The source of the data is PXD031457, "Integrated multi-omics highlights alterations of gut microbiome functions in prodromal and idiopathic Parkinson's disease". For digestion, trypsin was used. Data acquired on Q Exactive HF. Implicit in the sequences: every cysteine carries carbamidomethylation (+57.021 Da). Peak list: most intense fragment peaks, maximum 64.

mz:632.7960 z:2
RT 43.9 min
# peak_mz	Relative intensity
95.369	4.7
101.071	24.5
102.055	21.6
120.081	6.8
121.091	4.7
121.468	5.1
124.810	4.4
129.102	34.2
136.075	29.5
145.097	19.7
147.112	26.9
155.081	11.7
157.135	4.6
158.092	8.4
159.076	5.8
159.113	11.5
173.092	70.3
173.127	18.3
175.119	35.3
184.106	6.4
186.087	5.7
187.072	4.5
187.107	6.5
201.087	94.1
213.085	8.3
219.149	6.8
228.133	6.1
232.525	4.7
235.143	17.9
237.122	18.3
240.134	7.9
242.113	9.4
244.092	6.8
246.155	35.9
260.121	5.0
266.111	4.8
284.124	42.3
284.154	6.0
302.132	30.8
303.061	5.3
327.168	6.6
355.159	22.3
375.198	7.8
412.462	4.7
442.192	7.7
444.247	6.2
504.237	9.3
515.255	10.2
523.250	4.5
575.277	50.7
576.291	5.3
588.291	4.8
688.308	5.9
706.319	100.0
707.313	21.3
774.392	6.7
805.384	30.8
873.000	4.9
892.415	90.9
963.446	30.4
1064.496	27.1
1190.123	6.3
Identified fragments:
| m/z | ion |
|---|---|
| 102.055 | E immonium |
| 158.092 | y1-NH3 |
| 159.076 | internal-AS |
| 159.113 | internal-SV-CO |
| 173.092 | a2 |
| 175.119 | y1 |
| 187.107 | internal-SV |
| 201.087 | b2 |
| 242.113 | internal-TAS-H2O |
| 246.155 | y2 |
| 260.121 | internal-TAS |
| 284.124 | b3-H2O |
| 302.132 | b3 |
| 355.159 | b4-H2O |
| 375.198 | y3 |
| 442.192 | b5-H2O |
| 504.237 | y4 |
| 575.277 | y5 |
| 688.308 | y6-H2O |
| 706.319 | y6 |
| 805.384 | y7 |
| 892.415 | y8 |
| 963.446 | y9 |
| 1064.496 | y10 |
Top hit: AETASVMAEEAR (99%)
Calculated mass: 1263.5765 Da | Bond coverage: 10 of 11 | Precursor neutral mass: 1263.577 Da